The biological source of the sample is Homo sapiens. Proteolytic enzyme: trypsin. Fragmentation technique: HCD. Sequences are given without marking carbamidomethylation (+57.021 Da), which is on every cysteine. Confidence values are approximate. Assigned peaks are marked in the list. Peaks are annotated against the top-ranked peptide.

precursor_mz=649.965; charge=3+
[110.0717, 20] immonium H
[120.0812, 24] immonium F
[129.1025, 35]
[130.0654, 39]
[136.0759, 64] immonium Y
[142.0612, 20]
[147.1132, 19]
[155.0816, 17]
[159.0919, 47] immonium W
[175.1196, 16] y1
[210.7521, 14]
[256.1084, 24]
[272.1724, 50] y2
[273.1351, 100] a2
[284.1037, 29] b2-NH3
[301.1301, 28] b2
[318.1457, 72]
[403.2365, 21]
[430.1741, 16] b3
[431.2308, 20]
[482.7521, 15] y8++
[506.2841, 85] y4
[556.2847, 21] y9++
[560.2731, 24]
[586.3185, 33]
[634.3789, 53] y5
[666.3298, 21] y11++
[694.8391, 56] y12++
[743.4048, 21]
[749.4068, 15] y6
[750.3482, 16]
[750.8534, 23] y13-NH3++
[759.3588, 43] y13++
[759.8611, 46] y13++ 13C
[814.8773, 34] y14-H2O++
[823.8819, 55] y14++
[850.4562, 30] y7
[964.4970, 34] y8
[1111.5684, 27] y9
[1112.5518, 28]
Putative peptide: NWEEGGYFNTDKPHPR via the M+1 peak (confidence 90%)
Chemical formula: C87H119N25O27 | Share of listed intensity explained: 70% | Organism: Homo sapiens | Precursor neutral mass: 1946.873 Da (M+1 peak) | Stretches of unproven order: N1-W2, G6-Y7, P13-H14